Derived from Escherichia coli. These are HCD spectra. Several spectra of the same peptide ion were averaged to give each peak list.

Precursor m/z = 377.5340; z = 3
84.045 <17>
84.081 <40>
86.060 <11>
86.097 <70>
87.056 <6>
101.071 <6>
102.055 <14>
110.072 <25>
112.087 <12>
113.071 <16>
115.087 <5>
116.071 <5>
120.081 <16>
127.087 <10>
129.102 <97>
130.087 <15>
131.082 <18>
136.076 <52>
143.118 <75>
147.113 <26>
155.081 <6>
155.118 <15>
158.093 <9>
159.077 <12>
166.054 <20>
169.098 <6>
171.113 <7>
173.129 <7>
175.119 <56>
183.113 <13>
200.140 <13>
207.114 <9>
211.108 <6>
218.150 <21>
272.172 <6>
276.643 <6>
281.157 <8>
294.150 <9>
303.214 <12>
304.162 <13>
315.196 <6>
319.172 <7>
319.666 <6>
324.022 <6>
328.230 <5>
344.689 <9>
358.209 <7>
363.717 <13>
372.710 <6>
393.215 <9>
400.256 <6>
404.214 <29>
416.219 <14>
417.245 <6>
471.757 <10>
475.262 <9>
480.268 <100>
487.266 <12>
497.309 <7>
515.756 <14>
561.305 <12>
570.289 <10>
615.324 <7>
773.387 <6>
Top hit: GTAKPDPAVM[+15.9949]K
Chance of being right: 0.90
PTMs: oxidation on M10
Chemical formula: C48H83N13O16S
Monoisotopic mass: 1129.5801 Da
Matched intensity: 26%
Source protein: Multidrug resistance protein MdtK (mdtK, P37340)
Residues: 226-236
Organism: Escherichia coli
Order taken from the database: G1-T2, A3-K4, P5-D6, P7-A8
Peak assignments: 147.113 = y1 | 294.150 = y2 | 393.215 = y3 | 561.305 = y5 | 281.157 = y5²⁺ | 773.387 = y7 | 159.077 = b2 | 358.209 = b4 | 570.289 = b6 | 129.102 = y1-H2O | 130.087 = y1-NH3 | 400.256 = y4-CH4SO | 497.309 = y5-CH4SO | 276.643 = b6-H2O²⁺ | 131.082 = a2 | 84.081 = immonium K-NH3